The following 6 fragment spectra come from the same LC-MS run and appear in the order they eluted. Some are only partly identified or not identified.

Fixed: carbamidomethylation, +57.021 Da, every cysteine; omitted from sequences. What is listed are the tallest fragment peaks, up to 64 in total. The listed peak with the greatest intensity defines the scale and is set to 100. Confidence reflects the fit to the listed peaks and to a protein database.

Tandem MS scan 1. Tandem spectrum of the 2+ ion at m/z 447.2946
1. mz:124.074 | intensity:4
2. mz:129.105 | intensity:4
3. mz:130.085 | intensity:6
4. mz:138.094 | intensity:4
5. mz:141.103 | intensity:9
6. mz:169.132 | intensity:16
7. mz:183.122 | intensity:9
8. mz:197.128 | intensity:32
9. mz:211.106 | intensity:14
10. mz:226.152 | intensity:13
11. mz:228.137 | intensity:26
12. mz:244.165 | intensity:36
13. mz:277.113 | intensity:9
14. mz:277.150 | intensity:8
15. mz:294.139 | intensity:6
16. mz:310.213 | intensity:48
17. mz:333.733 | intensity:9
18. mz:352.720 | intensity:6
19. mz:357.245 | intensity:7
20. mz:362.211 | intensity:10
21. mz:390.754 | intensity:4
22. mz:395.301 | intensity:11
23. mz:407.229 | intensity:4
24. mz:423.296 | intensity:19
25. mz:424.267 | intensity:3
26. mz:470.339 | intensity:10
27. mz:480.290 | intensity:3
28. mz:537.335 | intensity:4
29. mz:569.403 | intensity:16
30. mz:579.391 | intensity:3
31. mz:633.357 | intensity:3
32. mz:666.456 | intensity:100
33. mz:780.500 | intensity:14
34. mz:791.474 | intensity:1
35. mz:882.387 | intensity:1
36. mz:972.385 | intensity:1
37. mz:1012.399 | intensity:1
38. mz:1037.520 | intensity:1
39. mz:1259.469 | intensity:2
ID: INPVLLPK, almost certain, 99%
Explained intensity: 76%
What each peak is:
130.09,y1-NH3
169.13,internal PV-CO
197.13,internal PV
211.11,b2-NH3
228.14,b2
244.17,y2
310.21,internal PVL
333.73,y6²⁺
357.25,y3
390.75,y7²⁺
407.23,b4-NH3
423.30,internal PVLL
470.34,y4
537.34,b5
569.40,y5
666.46,y6
780.50,y7

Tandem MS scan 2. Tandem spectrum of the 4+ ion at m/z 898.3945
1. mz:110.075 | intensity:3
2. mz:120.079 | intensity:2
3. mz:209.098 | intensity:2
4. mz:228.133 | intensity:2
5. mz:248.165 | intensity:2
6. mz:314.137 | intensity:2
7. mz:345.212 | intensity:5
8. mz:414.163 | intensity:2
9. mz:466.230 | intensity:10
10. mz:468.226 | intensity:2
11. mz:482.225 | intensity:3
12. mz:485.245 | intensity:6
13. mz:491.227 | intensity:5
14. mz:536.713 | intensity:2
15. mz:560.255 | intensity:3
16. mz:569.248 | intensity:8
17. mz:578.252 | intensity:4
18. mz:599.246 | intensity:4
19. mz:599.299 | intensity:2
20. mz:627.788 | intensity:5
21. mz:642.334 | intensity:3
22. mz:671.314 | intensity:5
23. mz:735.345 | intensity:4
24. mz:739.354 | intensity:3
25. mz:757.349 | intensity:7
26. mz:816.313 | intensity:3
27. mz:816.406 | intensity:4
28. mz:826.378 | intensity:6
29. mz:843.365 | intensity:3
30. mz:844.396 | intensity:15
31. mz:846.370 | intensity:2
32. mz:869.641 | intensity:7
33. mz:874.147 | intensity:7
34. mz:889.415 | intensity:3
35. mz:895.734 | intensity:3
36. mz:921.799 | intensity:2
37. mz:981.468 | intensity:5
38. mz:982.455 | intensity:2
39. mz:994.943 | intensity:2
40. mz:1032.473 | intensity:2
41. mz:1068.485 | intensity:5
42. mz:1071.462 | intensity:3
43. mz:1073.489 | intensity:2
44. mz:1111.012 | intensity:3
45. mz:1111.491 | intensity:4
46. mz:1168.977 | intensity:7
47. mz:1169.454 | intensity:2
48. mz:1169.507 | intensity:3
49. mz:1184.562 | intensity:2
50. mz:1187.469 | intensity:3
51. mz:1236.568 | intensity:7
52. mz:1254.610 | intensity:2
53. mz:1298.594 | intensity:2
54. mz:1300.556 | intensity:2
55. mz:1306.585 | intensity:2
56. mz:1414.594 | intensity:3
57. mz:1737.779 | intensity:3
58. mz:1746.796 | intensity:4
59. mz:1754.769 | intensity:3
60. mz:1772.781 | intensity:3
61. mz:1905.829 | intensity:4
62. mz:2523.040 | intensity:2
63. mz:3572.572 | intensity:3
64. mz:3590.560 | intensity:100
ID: RGGVDNASSHSSVSGATDSFSGLNLDKDDDSS(+79.97)PTK, more likely than not, 75% / RGGVDNASSHSSVSGATDSFSGLNLDKDDDS(+79.97)SPTK, less likely, 20%
The fragments leave the site open.
What each peak is (first sequence):
120.08,imm F
228.13,internal LN
248.17,y2
345.21,y3
468.23,b5-NH3
482.23,b10-H2O²⁺
485.25,b5
491.23,b10²⁺
536.71,y9²⁺
569.25,b12-H2O²⁺
578.25,b12²⁺
599.25,y5
599.30,b6
627.79,b13²⁺
671.31,b14²⁺
735.35,b16²⁺
739.35,b8-H2O
757.35,b8
826.38,b9-H2O
843.37,b18²⁺
844.40,b9
981.47,b10
994.94,b21-H2O²⁺
1032.47,b22²⁺
1068.49,b11
1168.98,y22²⁺
1169.45,y10-H2O
1187.47,y10
1236.57,b13-H2O
1300.56,y11
1414.59,y12
1754.77,b19-H2O
1772.78,b19
1905.83,y17
2523.04,y24
3590.56,precursor

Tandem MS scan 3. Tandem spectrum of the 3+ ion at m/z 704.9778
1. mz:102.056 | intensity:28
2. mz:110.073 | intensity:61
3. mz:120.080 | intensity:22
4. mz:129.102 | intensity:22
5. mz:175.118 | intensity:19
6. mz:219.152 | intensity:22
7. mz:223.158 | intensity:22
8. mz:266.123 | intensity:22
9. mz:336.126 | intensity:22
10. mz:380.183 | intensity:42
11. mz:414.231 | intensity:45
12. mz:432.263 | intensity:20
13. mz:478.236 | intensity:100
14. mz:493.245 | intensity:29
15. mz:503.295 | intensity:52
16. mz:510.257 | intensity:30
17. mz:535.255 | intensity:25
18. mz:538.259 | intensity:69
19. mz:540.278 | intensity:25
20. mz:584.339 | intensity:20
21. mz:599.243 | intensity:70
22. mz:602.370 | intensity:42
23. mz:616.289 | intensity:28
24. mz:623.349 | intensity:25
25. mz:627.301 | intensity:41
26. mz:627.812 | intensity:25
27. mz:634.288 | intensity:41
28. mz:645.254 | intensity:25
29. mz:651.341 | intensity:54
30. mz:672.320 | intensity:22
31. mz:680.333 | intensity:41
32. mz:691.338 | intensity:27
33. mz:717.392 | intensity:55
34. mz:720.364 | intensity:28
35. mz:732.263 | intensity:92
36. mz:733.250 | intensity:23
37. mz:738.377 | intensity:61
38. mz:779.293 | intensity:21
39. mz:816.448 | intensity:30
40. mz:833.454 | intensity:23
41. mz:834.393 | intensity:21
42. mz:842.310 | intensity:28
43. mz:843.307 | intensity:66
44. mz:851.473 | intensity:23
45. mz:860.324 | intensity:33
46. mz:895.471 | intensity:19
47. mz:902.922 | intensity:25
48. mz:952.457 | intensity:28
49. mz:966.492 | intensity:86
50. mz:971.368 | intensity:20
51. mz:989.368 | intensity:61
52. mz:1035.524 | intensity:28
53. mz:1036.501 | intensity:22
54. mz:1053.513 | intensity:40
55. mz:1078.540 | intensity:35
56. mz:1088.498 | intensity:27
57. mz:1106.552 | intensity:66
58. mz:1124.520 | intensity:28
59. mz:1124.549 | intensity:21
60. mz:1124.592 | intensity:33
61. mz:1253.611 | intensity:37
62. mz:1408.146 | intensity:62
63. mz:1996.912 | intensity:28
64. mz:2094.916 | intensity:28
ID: ASELHISLDSAEQSS(+79.97)PSM(+15.99)K, highly likely, 95%
Explained intensity: 51%
What each peak is:
102.06,imm E
110.07,imm H
129.10,y1-H2O
478.24,y4
538.26,b5
623.35,a6
627.30,b12²⁺
634.29,y6-H3PO4
651.34,b6
672.32,precursor-H3PO4³⁺
691.34,b13²⁺
720.36,b7-H2O
732.26,y6
738.38,b7
833.45,b8-H2O
842.31,y7-H2O
843.31,y7-NH3
851.47,b8
860.32,y7
966.49,b9
971.37,y8-H2O
989.37,y8
1035.52,b10-H2O
1053.51,b10
1106.55,b11-H2O
1124.55,b11
1253.61,b12

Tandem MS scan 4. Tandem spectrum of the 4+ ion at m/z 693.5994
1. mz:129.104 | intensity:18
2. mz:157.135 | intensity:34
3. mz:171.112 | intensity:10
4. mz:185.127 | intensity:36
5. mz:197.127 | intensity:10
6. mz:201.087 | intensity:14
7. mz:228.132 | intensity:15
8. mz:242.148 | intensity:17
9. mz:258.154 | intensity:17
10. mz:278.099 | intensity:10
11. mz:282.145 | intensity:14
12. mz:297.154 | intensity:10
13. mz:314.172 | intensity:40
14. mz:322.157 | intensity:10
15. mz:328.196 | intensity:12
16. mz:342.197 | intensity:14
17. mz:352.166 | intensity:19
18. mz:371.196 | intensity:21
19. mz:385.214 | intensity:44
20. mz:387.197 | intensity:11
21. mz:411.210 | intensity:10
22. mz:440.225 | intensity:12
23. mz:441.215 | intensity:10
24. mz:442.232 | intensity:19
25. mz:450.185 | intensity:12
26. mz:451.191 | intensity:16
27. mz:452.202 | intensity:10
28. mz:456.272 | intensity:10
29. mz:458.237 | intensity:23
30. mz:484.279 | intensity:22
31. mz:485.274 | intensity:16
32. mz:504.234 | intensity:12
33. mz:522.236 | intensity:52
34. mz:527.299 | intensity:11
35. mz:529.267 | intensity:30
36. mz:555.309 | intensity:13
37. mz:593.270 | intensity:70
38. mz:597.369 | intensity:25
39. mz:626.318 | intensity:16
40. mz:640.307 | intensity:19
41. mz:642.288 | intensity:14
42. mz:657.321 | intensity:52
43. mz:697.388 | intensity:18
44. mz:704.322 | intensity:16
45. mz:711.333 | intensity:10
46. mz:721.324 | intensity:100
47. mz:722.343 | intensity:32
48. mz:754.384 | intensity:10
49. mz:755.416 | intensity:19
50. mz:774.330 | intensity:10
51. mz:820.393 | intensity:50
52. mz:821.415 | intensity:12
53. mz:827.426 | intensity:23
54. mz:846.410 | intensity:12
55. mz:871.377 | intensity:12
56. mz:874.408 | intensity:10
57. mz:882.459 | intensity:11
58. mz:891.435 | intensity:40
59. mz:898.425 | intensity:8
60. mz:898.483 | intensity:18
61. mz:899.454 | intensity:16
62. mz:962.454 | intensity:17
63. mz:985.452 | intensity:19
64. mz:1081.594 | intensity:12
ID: ALEAVAAAGAGAKPVDQSDSAAVQAAEM(+15.99)R, almost certain, 99%
Explained intensity: 58%
What each peak is:
157.14,a2
171.11,internal AV
185.13,b2
197.13,internal PV
201.09,internal EA
228.13,internal VQ
242.15,internal AVA
258.15,y2-CH4SO
314.17,b3
322.16,y2
328.20,internal AGAK
352.17,y6-H2O²⁺
385.21,b4
387.20,y3-CH4SO
451.19,y3
458.24,y4-CH4SO
484.28,b5
522.24,y4
529.27,y5-CH4SO
555.31,b6
593.27,y5
697.39,b8
721.32,y6
820.39,y7
874.41,y8-NH3
882.46,b11
891.44,y8
962.45,y9
1081.59,b13

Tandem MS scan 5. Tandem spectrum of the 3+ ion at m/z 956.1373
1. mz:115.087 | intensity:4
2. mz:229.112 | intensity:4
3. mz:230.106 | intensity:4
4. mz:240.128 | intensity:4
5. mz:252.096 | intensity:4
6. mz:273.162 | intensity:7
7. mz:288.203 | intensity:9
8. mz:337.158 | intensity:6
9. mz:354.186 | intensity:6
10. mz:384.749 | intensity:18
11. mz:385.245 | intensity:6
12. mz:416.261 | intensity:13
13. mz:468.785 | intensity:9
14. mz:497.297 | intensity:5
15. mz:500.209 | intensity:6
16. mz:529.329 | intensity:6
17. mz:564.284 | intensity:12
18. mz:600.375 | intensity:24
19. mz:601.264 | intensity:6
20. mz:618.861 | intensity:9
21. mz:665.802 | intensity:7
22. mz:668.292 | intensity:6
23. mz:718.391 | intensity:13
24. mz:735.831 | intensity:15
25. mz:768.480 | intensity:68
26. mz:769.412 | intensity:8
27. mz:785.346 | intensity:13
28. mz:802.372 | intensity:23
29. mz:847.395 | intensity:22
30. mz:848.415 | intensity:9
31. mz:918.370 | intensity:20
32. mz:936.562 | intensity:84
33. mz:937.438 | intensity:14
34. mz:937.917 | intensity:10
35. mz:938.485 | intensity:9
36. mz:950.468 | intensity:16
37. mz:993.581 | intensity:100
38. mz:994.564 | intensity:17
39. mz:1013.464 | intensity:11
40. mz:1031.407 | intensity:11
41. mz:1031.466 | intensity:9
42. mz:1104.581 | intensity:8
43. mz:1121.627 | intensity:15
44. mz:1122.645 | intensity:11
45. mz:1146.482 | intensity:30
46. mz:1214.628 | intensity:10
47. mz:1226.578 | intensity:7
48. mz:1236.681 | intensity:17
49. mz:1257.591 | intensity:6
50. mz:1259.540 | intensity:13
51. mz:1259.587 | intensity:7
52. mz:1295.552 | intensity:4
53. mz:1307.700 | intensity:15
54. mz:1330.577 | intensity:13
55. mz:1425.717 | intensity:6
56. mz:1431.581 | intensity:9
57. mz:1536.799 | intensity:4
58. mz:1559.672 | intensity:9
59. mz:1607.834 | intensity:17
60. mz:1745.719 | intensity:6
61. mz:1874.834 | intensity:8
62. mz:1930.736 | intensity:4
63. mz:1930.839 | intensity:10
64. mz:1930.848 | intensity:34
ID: VSSSY(+79.97)SNLLDLATGAADQGPAPAALGALR, more likely than not, 80% / none of these, less likely, 20%
What each peak is:
288.20,y2
416.26,y4
468.79,y10²⁺
497.30,y11²⁺
600.38,y6
718.39,y16²⁺
768.48,y8
918.37,b8
936.56,y10
950.47,precursor-NH3³⁺
993.58,y11
1121.63,y12
1146.48,b10
1236.68,y13
1259.54,b11
1307.70,y14
1330.58,b12
1536.80,y17
1559.67,b15
1607.83,y18
1930.84,b19

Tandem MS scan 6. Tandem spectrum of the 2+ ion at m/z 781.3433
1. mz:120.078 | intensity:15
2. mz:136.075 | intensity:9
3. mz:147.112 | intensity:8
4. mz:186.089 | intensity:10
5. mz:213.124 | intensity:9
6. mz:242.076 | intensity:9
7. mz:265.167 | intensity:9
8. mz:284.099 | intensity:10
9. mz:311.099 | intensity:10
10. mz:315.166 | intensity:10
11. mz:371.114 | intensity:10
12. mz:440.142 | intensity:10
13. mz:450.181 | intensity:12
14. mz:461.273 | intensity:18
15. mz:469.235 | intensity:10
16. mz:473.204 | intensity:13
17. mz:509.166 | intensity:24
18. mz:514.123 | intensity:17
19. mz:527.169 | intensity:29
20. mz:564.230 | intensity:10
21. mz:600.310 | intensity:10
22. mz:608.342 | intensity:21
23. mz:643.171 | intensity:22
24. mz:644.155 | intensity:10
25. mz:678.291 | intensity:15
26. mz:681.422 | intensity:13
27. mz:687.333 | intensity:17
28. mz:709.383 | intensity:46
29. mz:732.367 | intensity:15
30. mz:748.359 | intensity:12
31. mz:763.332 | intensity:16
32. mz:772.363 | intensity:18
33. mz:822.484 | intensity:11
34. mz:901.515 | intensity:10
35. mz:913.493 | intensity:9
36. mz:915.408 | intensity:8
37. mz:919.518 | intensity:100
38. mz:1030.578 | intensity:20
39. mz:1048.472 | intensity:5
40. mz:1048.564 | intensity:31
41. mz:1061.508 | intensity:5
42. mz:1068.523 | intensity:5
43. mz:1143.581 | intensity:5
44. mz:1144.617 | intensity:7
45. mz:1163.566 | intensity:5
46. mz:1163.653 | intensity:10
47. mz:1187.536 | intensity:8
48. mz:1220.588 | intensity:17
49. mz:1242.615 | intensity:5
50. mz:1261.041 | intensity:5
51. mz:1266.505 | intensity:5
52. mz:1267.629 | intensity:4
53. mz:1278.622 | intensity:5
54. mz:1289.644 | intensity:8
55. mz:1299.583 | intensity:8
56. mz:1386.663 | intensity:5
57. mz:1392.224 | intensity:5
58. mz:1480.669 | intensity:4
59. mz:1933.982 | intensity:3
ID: SSS(+79.97)GDEPLTFNSLK, about even, 55% / SS(+79.97)SGDEPLTFNSLK, less likely, 25% / S(+79.97)SSGDEPLTFNSLK, less likely, 15%
The fragments leave the site open.
What each peak is (first sequence):
120.08,imm F
147.11,y1
315.17,internal NSL
461.27,y4
514.12,b5
608.34,y5
643.17,b6
709.38,y6
732.37,precursor-H3PO4²⁺
822.48,y7
901.52,y8-H2O
919.52,y8
1048.56,y9
1289.64,y12-H3PO4

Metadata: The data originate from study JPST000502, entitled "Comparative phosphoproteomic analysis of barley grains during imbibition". The study asks how after-ripening, which reduces grain dormancy, changes phosphosignaling in barley embryos during water imbibition. Freshly harvested and after-ripened half-grains were imbibed for 0, 1, 3 and 10 h, and the phosphoproteomes of the dissected embryos were compared. Conditions of this sample: organism: Hordeum vulgare; strain: Golden Promise; material: embryo; extract: phosphopeptide enrichment (HAMMOC, titania). The digestion used trypsin. MS instrument: TripleTOF 5600.